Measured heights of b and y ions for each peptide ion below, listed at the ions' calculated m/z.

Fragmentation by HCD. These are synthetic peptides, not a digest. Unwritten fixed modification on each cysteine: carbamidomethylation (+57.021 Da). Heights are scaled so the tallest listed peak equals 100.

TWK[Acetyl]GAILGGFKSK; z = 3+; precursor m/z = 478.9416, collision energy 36
  147.113 Th, 8 = y1
  234.145 Th, 14 = y2
  283.668 Th, 7 = y5^2
  288.134 Th, 14 = b2
  312.179 Th, 11 = y6^2
  362.240 Th, 17 = y3
  368.721 Th, 3 = y7^2
  458.240 Th, 10 = b3
  509.308 Th, 10 = y4
  515.261 Th, 12 = b4
  566.330 Th, 15 = y5
  574.345 Th, 3 = y11^2
  586.298 Th, 19 = b5
  623.351 Th, 100 = y6
  699.382 Th, 6 = b6
  736.435 Th, 45 = y7
  849.519 Th, 11 = y8
  920.556 Th, 6 = y9
  977.578 Th, 10 = y10

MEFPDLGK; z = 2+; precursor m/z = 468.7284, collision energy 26
  147.113 Th, 2 = y1
  204.134 Th, 6 = y2
  261.090 Th, 76 = b2
  265.153 Th, 4 = y5^2
  317.218 Th, 17 = y3
  338.687 Th, 8 = y6^2
  408.159 Th, 7 = b3
  432.245 Th, 6 = y4
  529.298 Th, 65 = y5
  676.366 Th, 100 = y6
  805.409 Th, 39 = y7

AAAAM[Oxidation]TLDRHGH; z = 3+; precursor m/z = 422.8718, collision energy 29
  143.081 Th, 95 = b2
  156.077 Th, 37 = y1
  213.098 Th, 20 = y2
  214.119 Th, 19 = b3
  253.633 Th, 3 = y4^2
  285.156 Th, 2 = b4
  311.146 Th, 7 = y5^2
  350.157 Th, 8 = y3
  367.688 Th, 7 = y6^2
  418.212 Th, 21 = y7^2
  459.229 Th, 2 = b9^2
  491.730 Th, 52 = y8^2
  506.258 Th, 18 = y4
  527.248 Th, 68 = y9^2
  527.759 Th, 34 = b10^2
  562.767 Th, 100 = y10^2
  598.285 Th, 29 = y11^2
  621.285 Th, 46 = y5
  734.369 Th, 21 = y6
  835.417 Th, 30 = y7
  982.452 Th, 3 = y8

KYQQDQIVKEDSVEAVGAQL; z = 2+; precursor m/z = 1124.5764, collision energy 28
  260.160 Th, 42 = y2
  292.166 Th, 11 = b2
  331.198 Th, 9 = y3
  388.219 Th, 15 = y4
  420.224 Th, 14 = b3
  487.287 Th, 37 = y5
  548.283 Th, 7 = b4
  558.325 Th, 29 = y6
  663.310 Th, 36 = b5
  687.367 Th, 15 = y7
  688.346 Th, 12 = b11^2
  731.862 Th, 7 = b12^2
  781.396 Th, 6 = b13^2
  791.368 Th, 17 = b6
  845.918 Th, 21 = b14^2
  881.436 Th, 63 = b15^2
  904.452 Th, 49 = b7
  930.971 Th, 89 = b16^2
  959.481 Th, 28 = b17^2
  995.000 Th, 56 = b18^2
  1003.521 Th, 100 = b8
  1059.029 Th, 58 = b19^2
  1131.616 Th, 15 = b9
  1245.632 Th, 16 = y12
  1260.658 Th, 6 = b10
  1344.701 Th, 8 = y13
  1375.685 Th, 9 = b11

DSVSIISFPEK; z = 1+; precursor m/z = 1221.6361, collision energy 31
  147.113 Th, 7 = y1
  373.208 Th, 100 = y3
  389.167 Th, 28 = b4
  502.251 Th, 19 = b5
  520.277 Th, 26 = y4
  607.309 Th, 41 = y5
  615.335 Th, 7 = b6
  720.393 Th, 19 = y6
  920.509 Th, 8 = y8
  1106.609 Th, 6 = y10

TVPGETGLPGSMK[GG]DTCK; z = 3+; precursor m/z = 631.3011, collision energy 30
  147.113 Th, 15 = y1
  201.123 Th, 31 = b2
  307.143 Th, 5 = y2
  383.182 Th, 5 = y5^2
  408.191 Th, 10 = y3
  448.702 Th, 5 = y6^2
  492.218 Th, 6 = y7^2
  523.218 Th, 16 = y4
  569.255 Th, 100 = y9^2
  625.797 Th, 3 = y10^2
  654.308 Th, 3 = y11^2
  704.832 Th, 3 = y12^2
  765.356 Th, 21 = y5
  797.864 Th, 5 = y14^2
  846.390 Th, 47 = y15^2
  896.396 Th, 7 = y6
  983.428 Th, 9 = y7
  1040.450 Th, 14 = y8
  1137.503 Th, 73 = y9
  1250.587 Th, 4 = y10
  1307.608 Th, 5 = y11

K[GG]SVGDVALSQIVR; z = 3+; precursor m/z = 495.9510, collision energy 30
  175.119 Th, 11 = y1
  258.169 Th, 1 = y4^2
  274.187 Th, 11 = y2
  301.151 Th, 1 = b5^2
  301.685 Th, 5 = y5^2
  330.177 Th, 3 = b2
  350.685 Th, 3 = b6^2
  358.227 Th, 5 = y6^2
  386.203 Th, 3 = b7^2
  387.271 Th, 20 = y3
  429.246 Th, 4 = b3
  486.267 Th, 3 = b4
  515.330 Th, 25 = y4
  601.294 Th, 31 = b5
  602.362 Th, 100 = y5
  700.362 Th, 42 = b6
  715.446 Th, 43 = y6
  771.400 Th, 60 = b7
  786.483 Th, 15 = y7
  884.484 Th, 6 = b8

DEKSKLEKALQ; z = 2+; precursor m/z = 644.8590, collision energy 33
  147.076 Th, 100 = y1
  245.077 Th, 9 = b2
  260.160 Th, 35 = y2
  331.198 Th, 4 = y3
  373.172 Th, 7 = b3
  415.261 Th, 2 = y7^2
  458.777 Th, 3 = y8^2
  459.293 Th, 13 = y4
  460.204 Th, 12 = b4
  479.764 Th, 6 = b8^2
  515.282 Th, 18 = b9^2
  522.824 Th, 24 = y9^2
  571.824 Th, 25 = b10^2
  587.346 Th, 32 = y10^2
  588.335 Th, 10 = y5
  701.419 Th, 12 = y6
  829.514 Th, 8 = y7
  916.546 Th, 16 = y8
  958.520 Th, 4 = b8
  1029.557 Th, 8 = b9
  1044.641 Th, 2 = y9
  1142.642 Th, 7 = b10

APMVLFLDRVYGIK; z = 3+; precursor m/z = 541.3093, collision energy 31
  147.113 Th, 14 = y1
  169.097 Th, 18 = b2
  260.197 Th, 2 = y2
  300.138 Th, 5 = b3
  317.218 Th, 5 = y3
  368.229 Th, 3 = y6^2
  399.206 Th, 3 = b4
  480.282 Th, 3 = y4
  482.285 Th, 5 = y8^2
  555.819 Th, 22 = y9^2
  612.361 Th, 59 = y10^2
  661.895 Th, 84 = y11^2
  727.415 Th, 100 = y12^2
  735.451 Th, 5 = y6
  775.942 Th, 21 = y13^2
  850.478 Th, 3 = y7
  963.562 Th, 7 = y8
  1110.631 Th, 9 = y9
  1223.715 Th, 6 = y10

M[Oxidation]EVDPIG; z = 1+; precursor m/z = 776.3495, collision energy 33
  189.123 Th, 10 = y2
  277.085 Th, 97 = b2
  286.176 Th, 100 = y3
  376.154 Th, 94 = b3
  401.203 Th, 30 = y4
  491.181 Th, 77 = b4
  588.233 Th, 10 = b5
  701.317 Th, 6 = b6

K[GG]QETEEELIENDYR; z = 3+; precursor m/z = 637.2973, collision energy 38
  175.119 Th, 16 = y1
  338.182 Th, 100 = y2
  371.204 Th, 9 = b2
  453.209 Th, 6 = y3
  500.246 Th, 11 = b3
  567.252 Th, 28 = y4
  601.294 Th, 7 = b4
  696.295 Th, 68 = y5
  730.337 Th, 12 = b5
  809.379 Th, 40 = y6
  859.379 Th, 14 = b6
  922.463 Th, 12 = y7
  988.422 Th, 18 = b7
  1051.505 Th, 3 = y8
  1101.506 Th, 5 = b8

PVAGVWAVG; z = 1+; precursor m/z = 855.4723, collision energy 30
  175.108 Th, 3 = y2
  197.128 Th, 30 = b2
  268.166 Th, 37 = b3
  325.187 Th, 100 = b4
  424.255 Th, 93 = b5
  432.224 Th, 8 = y4
  610.335 Th, 44 = b6
  681.372 Th, 76 = b7
  780.440 Th, 21 = b8

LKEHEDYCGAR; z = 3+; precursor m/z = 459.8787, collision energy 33
  175.119 Th, 26 = y1
  232.108 Th, 9 = y4^2
  242.186 Th, 6 = b2
  246.156 Th, 8 = y2
  254.648 Th, 5 = b4^2
  303.178 Th, 89 = y3
  313.639 Th, 5 = y5^2
  319.169 Th, 7 = b5^2
  371.229 Th, 4 = b3
  376.682 Th, 33 = b6^2
  458.214 Th, 11 = b7^2
  463.208 Th, 100 = y4
  504.204 Th, 87 = y8^2
  508.288 Th, 12 = b4
  538.229 Th, 3 = b8^2
  568.725 Th, 26 = y9^2
  626.271 Th, 71 = y5
  632.772 Th, 98 = y10^2
  637.330 Th, 2 = b5
  741.298 Th, 57 = y6
  752.357 Th, 15 = b6
  870.341 Th, 66 = y7
  915.421 Th, 8 = b7
  1007.400 Th, 18 = y8
  1136.443 Th, 9 = y9

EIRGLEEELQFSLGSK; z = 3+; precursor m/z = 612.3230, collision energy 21
  147.113 Th, 4 = y1
  234.145 Th, 5 = y2
  243.134 Th, 2 = b2
  291.166 Th, 16 = y3
  319.679 Th, 5 = y6^2
  349.695 Th, 3 = b6^2
  383.708 Th, 19 = y7^2
  399.235 Th, 1 = b3
  404.250 Th, 9 = y4
  414.217 Th, 8 = b7^2
  440.250 Th, 25 = y8^2
  456.257 Th, 1 = b4
  478.738 Th, 60 = b8^2
  491.282 Th, 32 = y5
  504.772 Th, 4 = y9^2
  535.280 Th, 51 = b9^2
  569.341 Th, 4 = b5
  599.309 Th, 48 = b10^2
  638.351 Th, 100 = y6
  672.843 Th, 13 = b11^2
  698.383 Th, 12 = b6
  716.359 Th, 6 = b12^2
  766.409 Th, 97 = y7
  772.901 Th, 1 = b13^2
  796.918 Th, 2 = y14^2
  801.412 Th, 3 = b14^2
  827.426 Th, 15 = b7
  844.928 Th, 2 = b15^2
  879.493 Th, 23 = y8
  956.468 Th, 63 = b8
  1008.536 Th, 5 = y9
  1069.552 Th, 17 = b9
  1137.579 Th, 2 = y10
  1197.611 Th, 5 = b10